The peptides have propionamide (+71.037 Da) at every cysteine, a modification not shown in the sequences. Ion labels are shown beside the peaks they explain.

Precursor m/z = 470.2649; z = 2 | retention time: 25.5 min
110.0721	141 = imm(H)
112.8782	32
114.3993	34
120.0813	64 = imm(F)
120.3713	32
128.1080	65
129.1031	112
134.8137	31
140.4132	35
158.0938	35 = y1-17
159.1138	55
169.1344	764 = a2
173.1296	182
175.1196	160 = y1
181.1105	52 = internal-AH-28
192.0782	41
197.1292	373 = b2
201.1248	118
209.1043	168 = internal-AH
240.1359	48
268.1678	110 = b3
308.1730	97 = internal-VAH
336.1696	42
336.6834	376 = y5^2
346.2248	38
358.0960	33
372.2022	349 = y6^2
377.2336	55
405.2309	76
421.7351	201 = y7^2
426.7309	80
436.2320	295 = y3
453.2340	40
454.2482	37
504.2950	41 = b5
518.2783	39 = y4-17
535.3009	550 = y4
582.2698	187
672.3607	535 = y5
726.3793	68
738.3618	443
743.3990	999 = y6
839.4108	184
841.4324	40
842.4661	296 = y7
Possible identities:
* PVAHVFNR (prob. 0.99)
Modified residues: none; Calculated monoisotopic mass: 938.5086 Da; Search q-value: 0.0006

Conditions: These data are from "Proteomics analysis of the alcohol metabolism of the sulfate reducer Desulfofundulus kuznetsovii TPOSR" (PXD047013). The biological source of the sample is Desulfofundulus sp. TPOSR. Proteolytic enzyme: trypsin. Recorded with HCD fragmentation (instrument: Orbitrap Exploris 480).